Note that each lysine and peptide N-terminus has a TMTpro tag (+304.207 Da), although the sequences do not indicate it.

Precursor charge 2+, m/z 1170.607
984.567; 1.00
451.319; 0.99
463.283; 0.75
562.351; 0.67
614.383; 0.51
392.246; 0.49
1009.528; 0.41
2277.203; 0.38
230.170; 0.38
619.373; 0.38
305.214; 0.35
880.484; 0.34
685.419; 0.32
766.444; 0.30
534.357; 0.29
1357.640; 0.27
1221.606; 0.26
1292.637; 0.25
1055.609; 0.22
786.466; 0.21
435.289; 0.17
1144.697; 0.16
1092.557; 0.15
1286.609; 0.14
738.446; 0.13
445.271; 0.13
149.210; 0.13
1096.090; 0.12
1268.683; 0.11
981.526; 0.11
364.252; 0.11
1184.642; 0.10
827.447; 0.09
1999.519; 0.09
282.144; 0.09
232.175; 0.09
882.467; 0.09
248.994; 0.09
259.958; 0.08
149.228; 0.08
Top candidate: SAVGFNEM[+15.9949]EAPTTAYK, very high, 99%
PTMs: oxidation on M8
Calculated mass: 2339.1964 Da
Bonds covered: 14 of 15
Protein match: Hematopoietic lineage cell-specific protein (Hcls1, P49710)
Residues: 208-223
Organism: Mus musculus
Order not fixed by the main ion series: P11-T12
Marked peaks: {"305.21": "intact tag", "364.25": "a1", "392.25": "b1", "435.29": "a2", "445.27": "b2-H2O", "451.32": "y1", "463.28": "b2", "534.36": "a3", "562.35": "b3", "614.38": "y2", "619.37": "b4", "685.42": "y3", "738.45": "a5", "766.44": "b5", "786.47": "y4", "880.48": "b6", "981.53": "a7", "984.57": "y6", "1009.53": "b7", "1055.61": "y7", "1092.56": "b8-CH4SO", "1184.64": "y8", "1221.61": "b9-CH4SO", "1292.64": "b10-CH4SO"}

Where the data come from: The sample analysed here came from Mus musculus. Experimental condition: strain: C57BL/6J; genotype: wild type; mixed in run: ages 6, 15, 24 and 30 months. Peptides were generated by digestion with trypsin. Mass spectrometer: Orbitrap Fusion Lumos.